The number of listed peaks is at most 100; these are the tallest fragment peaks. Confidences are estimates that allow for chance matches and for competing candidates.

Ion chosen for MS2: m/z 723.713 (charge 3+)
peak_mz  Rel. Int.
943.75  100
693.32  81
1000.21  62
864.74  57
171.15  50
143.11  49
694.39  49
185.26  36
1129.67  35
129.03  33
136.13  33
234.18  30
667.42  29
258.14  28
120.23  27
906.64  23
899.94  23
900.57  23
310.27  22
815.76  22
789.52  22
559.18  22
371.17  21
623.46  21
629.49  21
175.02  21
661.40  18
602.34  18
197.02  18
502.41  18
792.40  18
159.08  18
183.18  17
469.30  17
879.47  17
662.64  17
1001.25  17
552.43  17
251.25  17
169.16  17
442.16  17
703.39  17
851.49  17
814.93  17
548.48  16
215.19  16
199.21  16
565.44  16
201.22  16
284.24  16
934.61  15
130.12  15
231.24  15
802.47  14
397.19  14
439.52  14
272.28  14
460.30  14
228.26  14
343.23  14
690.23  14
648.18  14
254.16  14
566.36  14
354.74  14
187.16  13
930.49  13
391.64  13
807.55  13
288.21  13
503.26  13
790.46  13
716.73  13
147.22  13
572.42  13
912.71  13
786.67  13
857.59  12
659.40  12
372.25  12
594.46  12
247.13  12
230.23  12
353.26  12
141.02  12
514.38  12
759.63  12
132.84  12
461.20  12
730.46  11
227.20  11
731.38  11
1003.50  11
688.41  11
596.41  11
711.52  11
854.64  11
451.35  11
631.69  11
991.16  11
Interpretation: AVISAVEELKHLSVPC[Carbamidomethyl]SDSK (almost certain)
Calculated mass: 2168.1147 Da | Measured neutral mass: 2168.117 Da
Peak identities: 147.22 y1 +K; 234.18 y2 +S; 596.41 y5 +C[Carbamidomethyl]SD; 693.32 y6 +P; 792.40 y7 +V; 879.47 y8 +S; 1129.67 y10 +HL; 565.44 y10++; 814.93 y14++; 864.74 y15++ +V; 899.94 y16++ +A; 943.75 y17++ +S; 1000.21 y18++ +I; 171.15 b2 +AV; 284.24 b3 +I; 371.17 b4 +S; 353.26 b4-H2O; 143.11 a2; 629.49 y11++ or y17+++

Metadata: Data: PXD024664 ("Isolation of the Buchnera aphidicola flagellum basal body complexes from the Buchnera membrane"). The biological source of the sample is Buchnera aphidicola str. APS (Acyrthosiphon pisum). Sample details: strain: APS (symbiont of Acyrthosiphon pisum); material: Buchnera cells isolated from pea aphids; host: Acyrthosiphon pisum line LSR1, 4th instar. Proteins were subjected to digestion with trypsin. Data acquired on Orbitrap Fusion. Fragment tolerance: 0.5 m/z.